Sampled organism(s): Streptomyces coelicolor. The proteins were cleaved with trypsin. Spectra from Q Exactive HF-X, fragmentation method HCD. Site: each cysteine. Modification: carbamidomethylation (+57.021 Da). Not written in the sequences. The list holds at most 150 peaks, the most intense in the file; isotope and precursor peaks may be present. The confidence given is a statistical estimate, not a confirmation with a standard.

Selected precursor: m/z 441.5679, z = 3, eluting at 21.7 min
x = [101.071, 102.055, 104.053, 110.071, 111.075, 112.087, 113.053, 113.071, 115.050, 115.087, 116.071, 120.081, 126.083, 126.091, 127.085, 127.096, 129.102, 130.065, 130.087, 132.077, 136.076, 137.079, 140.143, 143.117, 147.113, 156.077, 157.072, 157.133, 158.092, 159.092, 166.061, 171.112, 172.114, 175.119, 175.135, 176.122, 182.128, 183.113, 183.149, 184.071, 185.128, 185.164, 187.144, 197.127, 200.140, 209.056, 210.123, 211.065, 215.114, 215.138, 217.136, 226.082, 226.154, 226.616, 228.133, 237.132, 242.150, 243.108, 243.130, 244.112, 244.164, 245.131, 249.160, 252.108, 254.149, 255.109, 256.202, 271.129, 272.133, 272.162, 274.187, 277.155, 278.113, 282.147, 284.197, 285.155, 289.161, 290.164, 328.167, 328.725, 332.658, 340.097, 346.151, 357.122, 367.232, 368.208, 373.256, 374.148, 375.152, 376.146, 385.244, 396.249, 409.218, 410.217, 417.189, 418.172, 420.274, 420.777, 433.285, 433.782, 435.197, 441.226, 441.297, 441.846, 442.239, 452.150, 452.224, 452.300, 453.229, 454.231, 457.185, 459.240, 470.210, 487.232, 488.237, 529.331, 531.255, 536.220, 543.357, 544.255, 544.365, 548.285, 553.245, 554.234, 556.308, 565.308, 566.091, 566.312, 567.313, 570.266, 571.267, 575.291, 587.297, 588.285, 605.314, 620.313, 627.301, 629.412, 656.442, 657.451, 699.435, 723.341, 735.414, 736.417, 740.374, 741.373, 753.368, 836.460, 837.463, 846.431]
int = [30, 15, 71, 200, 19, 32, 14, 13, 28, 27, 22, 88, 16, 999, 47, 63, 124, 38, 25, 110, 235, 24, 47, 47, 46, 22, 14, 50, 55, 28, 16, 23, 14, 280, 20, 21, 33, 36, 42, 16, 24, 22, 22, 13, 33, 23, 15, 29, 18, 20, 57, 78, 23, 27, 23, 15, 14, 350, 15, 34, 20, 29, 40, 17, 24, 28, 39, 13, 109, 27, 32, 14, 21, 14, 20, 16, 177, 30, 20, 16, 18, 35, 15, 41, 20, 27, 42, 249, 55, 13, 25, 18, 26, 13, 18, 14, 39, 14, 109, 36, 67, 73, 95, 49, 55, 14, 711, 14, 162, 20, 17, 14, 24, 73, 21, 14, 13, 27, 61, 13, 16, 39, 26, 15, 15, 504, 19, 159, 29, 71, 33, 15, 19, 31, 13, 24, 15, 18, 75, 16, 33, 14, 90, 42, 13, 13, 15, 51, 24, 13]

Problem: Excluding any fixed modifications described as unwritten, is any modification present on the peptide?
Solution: Yes, the peptide is modified: acetylation on K6.

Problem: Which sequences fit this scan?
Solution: NQMLTK(ac)LYNR (prob. 99%)

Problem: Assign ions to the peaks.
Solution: 175.12 is y1 | 289.16 is y2 | 452.22 is y3 | 226.62 is y3²⁺ | 565.31 is y4 | 735.41 is y5 | 368.21 is y5²⁺ | 836.46 is y6 | 243.11 is b2 | 374.15 is b3 | 487.23 is b4 | 588.29 is b5 | 158.09 is y1-NH3 | 272.13 is y2-NH3 | 435.20 is y3-NH3 | 548.29 is y4-NH3 | 226.08 is b2-NH3 | 357.12 is b3-NH3 | 470.21 is b4-NH3 | 570.27 is b5-H2O | 740.37 is b6-H2O | 215.11 is a2 | 346.15 is a3 | 459.24 is a4 | 187.14 is internal LT-CO | 197.13 is internal LT-H2O | 215.14 is internal LT | 217.14 is internal ML-CO | 244.16 is internal TK(ac)-CO | 245.13 is internal ML | 249.16 is internal LY-CO | 254.15 is internal TK(ac)-H2O | 256.20 is internal K(ac)L-CO | 272.16 is internal TK(ac) | 277.16 is internal LY | 278.11 is internal YN | 284.20 is internal K(ac)L | 367.23 is internal LTK(ac)-H2O | 385.24 is internal LTK(ac) | 101.07 is imm(Q) | 104.05 is imm(M) | 112.09 is imm(R-NH3) | 126.09 is imm(K(ac)-NH3) | 136.08 is imm(Y) | 143.12 is imm(K(ac)) | 127.10 is imm(K(ac)-NH3) 13C | 137.08 is imm(Y) 13C | 176.12 is y1 13C | 244.11 is b2 13C | 290.16 is y2 13C | 375.15 is b3 13C | 453.23 is y3 13C | 454.23 is y3 13C2 | 488.24 is b4 13C | 566.31 is y4 13C | 567.31 is y4 13C2 | 571.27 is b5-H2O 13C | 736.42 is y5 13C | 837.46 is y6 13C

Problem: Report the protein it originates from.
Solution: Adenylosuccinate synthetase (purA, Q9X8P6), residues 168 to 177.

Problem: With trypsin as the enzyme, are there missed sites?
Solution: It has none.

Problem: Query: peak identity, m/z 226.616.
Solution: mz=226.616; ion=y3²⁺; description=the last 3 residues (YNR), charge 2+

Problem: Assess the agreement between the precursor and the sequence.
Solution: Taking 441.5677 as the calculated m/z, the error equals +0.5 ppm.